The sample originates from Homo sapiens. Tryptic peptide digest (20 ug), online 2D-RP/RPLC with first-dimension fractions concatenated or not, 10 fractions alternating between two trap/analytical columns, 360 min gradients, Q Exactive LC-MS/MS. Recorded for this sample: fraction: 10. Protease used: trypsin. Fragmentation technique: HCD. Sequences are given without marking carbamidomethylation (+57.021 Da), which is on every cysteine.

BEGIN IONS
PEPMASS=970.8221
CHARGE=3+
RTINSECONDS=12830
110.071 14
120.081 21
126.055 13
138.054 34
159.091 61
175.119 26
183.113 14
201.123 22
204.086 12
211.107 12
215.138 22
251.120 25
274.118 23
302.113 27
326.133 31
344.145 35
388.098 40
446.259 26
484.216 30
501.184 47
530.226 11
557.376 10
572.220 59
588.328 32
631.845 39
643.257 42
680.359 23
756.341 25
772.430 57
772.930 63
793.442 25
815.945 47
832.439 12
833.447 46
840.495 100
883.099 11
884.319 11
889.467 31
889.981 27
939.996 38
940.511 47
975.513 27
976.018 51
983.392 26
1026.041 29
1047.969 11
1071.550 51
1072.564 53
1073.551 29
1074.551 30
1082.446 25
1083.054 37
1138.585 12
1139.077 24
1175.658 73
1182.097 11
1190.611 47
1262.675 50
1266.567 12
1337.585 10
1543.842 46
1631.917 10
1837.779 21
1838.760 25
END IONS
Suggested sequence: EVDWSQNTATFSPAISPTHPGEGLVLR selected as M+1
ID confidence: 90%
Theoretical neutral mass: 2908.4355 Da
Share of listed intensity explained: 57%
Bonds covered: 14 of 26
Protein match: Glucosamine 6-phosphate N-acetyltransferase (GNPNAT1, Q96EK6)
Location: 16-42
Precursor neutral mass: 2909.444 Da (M+1 peak)
Order not fixed by the main ion series: E1-D3, S5-Q6, P13-I15, P17-H19, P20-E22, G23-L26
Annotated peaks:
110.071 → imm H
120.081 → imm F
159.091 → imm W
175.119 → y1
201.123 → a2
211.107 → b2-H2O
274.118 → internal-WS
302.113 → internal-DW
326.133 → b3-H2O
344.145 → b3
530.226 → b4
557.376 → y5
588.328 → y11^2
631.845 → y12^2
772.430 → y15^2
772.930 → y15^2 iso1
815.945 → y16^2
840.495 → y8
889.467 → y17^2
939.996 → y18^2
975.513 → y19^2
976.018 → y19^2 iso1
1026.041 → y20^2
1074.551 → y21-NH3^2
1083.054 → y21^2
1138.585 → y22-NH3^2
1139.077 → y22-NH3^2 iso1
1175.658 → y11
1182.097 → y23-NH3^2
1190.611 → y23^2
1262.675 → y12
1543.842 → y15